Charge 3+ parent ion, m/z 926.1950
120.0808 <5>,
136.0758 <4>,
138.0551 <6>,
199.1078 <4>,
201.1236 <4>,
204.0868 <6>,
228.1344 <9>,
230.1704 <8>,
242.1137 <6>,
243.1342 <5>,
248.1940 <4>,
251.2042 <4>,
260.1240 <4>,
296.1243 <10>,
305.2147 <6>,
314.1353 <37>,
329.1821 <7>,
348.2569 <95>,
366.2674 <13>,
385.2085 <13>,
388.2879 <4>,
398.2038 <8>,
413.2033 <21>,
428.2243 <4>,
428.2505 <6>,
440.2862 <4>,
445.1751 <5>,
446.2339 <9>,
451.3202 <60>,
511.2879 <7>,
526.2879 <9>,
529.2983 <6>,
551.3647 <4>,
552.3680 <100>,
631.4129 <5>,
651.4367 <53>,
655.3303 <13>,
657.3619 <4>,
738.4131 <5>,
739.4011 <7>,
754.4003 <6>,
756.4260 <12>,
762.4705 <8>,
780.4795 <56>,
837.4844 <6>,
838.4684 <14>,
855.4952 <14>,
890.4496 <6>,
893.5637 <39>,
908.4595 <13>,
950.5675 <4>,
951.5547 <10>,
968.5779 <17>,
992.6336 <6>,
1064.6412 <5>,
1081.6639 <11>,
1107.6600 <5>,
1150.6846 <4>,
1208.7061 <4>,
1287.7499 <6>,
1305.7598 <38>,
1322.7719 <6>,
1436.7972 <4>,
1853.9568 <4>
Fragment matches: 451.3202 (y1 +K(+304.21)) | 552.3680 (y2 +T) | 651.4367 (y3 +V) | 780.4795 (y4 +E) | 893.5637 (y5 +L) | 992.6336 (y6 +V) | 1107.6600 (y7 +D) | 1208.7061 (y8 +T) | 1305.7598 (y9 +P) | 1436.7972 (y10 +M) | 228.1344 (b2 +LN) | 329.1821 (b3 +T) | 529.2983 (b5 +SI) | 657.3619 (b6 +Q) | 756.4260 (b7 +V) | 855.4952 (b8 +V) | 968.5779 (b9 +L) | 1081.6639 (b10 +L) | 762.4705 (y4-H2O) | 1287.7499 (y9-H2O) | 398.2038 (b4-H2O) | 511.2879 (b5-H2O) | 738.4131 (b7-H2O) | 739.4011 (b7-NH3) | 837.4844 (b8-H2O) | 838.4684 (b8-NH3) | 950.5675 (b9-H2O) | 951.5547 (b9-NH3) | 1064.6412 (b10-NH3) | 1150.6846 (b11-H2O) | 1322.7719 (b13-H2O) | 199.1078 (internal PT) | 201.1236 (internal SI) | 242.1137 (internal SAT-H2O) | 243.1342 (internal LE) | 260.1240 (internal SAT) | 296.1243 (internal PTD-H2O) | 314.1353 (internal PTD) | 413.2033 (internal PTDV) | 428.2505 (internal SIQV) | 440.2862 (internal IQVV) | 445.1751 (internal MPTD) | 526.2879 (internal PTDVL) | 655.3303 (internal PTDVLE) | 305.2147 (intact tag)
Proposed peptides:
* LNTSIQVVLLSATMPTDVLEVTK(+304.21) | 99%
Modified residues: a TMTpro tag on K23
Monoisotopic mass: 2775.5628 Da
Error: +0.1 ppm
Matched intensity: 76%
Backbone bonds with an ion: 18 of 22
Protein match: Eukaryotic initiation factor 4A-II (Eif4a2, Q5RKI1)
Organism: Rattus norvegicus
Neutral mass: 2775.563 Da
Order taken from the database: L1-N2, S4-I5, S11-T13

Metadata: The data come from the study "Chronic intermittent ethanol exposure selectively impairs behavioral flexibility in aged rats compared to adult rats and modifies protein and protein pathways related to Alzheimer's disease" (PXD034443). The origin of the sample is Rattus norvegicus. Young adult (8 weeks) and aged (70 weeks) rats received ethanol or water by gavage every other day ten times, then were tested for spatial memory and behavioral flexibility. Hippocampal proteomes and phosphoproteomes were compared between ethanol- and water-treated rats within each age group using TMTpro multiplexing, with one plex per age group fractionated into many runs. Protease: trypsin. Analysis was carried out on Q Exactive HF.